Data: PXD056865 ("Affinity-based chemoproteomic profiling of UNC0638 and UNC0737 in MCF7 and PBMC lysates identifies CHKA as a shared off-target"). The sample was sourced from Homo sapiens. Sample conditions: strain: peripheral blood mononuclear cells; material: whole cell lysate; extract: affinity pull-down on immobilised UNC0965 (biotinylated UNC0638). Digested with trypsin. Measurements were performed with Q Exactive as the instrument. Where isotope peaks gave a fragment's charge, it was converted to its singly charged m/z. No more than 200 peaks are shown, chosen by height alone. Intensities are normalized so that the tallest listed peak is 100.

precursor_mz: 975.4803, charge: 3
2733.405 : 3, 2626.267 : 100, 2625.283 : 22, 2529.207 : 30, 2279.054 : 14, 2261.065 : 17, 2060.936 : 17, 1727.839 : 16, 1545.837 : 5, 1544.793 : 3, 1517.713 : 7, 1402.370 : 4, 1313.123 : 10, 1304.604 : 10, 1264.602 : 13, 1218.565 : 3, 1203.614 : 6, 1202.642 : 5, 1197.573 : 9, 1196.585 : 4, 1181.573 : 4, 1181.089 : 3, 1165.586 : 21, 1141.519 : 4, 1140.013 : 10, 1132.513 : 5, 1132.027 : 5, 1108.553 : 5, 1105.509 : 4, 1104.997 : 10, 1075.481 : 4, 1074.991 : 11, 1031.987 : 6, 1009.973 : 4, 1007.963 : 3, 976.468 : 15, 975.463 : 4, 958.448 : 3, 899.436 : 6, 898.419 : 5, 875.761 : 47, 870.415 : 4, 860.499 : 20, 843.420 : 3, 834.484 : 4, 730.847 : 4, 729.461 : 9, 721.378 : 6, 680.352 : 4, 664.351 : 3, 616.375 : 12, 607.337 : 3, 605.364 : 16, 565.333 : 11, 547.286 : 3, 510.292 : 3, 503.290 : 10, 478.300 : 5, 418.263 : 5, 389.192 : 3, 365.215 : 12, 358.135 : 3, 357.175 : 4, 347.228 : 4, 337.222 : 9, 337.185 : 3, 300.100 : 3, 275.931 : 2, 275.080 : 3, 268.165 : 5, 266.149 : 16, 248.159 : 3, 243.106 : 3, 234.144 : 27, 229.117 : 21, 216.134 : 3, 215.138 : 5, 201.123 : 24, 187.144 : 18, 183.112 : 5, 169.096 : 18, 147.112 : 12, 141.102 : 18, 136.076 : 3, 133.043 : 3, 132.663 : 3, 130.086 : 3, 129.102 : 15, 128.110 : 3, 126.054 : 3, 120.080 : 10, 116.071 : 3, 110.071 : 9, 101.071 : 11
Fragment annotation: 147.112 = y1 +K, 234.144 = y2 +S, 347.228 = y3 +I, 418.263 = y4 +A, 565.333 = y5 +F, 680.352 = y6 +D, 898.419 = y8 +SM, 1108.553 = y10 +PI, 1165.586 = y11 +G, 1009.973 = y18++, 2261.065 = y20 +LE, 1264.602 = y23++ +PAV, 2625.283 = y24 +P, 1313.123 = y24++, 875.761 = y24+++, 899.436 = y25+++ +A, 229.117 = b2 +EV, 664.351 = b7, 129.102 = y1-H2O, 130.086 = y1-NH3, 216.134 = y2-H2O, 1304.604 = y24-NH3++, 547.286 = b6-H2O, 201.123 = a2, 266.149 = internal APP, 268.165 = internal VAP, 337.185 = internal APPA, 357.175 = internal LEN, 365.215 = internal VAPP, 478.300 = internal PPAVL, 510.292 = internal PAVLE, 101.071 = imm(Q), 110.071 = imm(H), 120.080 = imm(F), 133.043 = imm(C(cam))
Possible sequences: {"EVAPPAVLENIQSNC(cam)HGPISMDFAISK": "99%"}
Mods: carbamidomethylation on C15
Elemental formula: C127H202N34O41S2
Precursor mass error: -0.6 ppm
Explained intensity: 42%
Cleavages seen: 14 of 26
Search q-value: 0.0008
Order taken from the database: E1-V2, P5-V7, L8-E9, N10-H16, P18-I19, S20-M21